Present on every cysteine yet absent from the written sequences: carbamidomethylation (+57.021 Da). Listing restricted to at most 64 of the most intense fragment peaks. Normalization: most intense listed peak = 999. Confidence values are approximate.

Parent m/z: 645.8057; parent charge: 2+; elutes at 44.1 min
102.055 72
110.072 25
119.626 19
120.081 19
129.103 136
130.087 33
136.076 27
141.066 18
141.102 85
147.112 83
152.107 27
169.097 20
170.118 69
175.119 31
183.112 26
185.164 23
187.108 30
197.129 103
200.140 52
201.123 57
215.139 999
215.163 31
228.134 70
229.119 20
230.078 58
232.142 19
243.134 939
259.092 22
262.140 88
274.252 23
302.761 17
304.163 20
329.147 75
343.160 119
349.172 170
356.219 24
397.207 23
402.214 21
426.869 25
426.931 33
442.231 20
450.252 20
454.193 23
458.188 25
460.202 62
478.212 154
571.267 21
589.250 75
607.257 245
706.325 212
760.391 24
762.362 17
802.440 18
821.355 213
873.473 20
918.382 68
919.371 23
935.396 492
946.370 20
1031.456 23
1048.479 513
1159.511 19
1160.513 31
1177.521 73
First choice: LEINDVEESDK, 99%
Calculated mass: 1289.5987 Da | Mass error: -1.4 ppm | Bond coverage: 10 of 10 | Neutral mass: 1289.597 Da
Peaks accounted for: 147.112 (y1), 262.140 (y2), 349.172 (y3), 478.212 (y4), 607.257 (y5), 706.325 (y6), 821.355 (y7), 935.396 (y8), 1048.479 (y9), 1177.521 (y10), 243.134 (b2), 356.219 (b3), 129.103 (y1-H2O), 130.087 (y1-NH3), 460.202 (y4-H2O), 589.250 (y5-H2O), 1031.456 (y9-NH3), 1159.511 (y10-H2O), 215.139 (a2), 200.140 (internal-IN-CO), 201.123 (internal-VE-CO), 228.134 (internal-IN), 229.119 (internal-VE), 230.078 (internal-ND), 259.092 (internal-EE), 329.147 (internal-NDV), 343.160 (internal-IND), 442.231 (internal-INDV), 458.188 (internal-NDVE), 102.055 (imm. E)

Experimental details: Origin (species): Drosophila melanogaster. Sample conditions: material: flight muscle. Peptides were generated by digestion with trypsin. Measured on Q Exactive HF (HCD).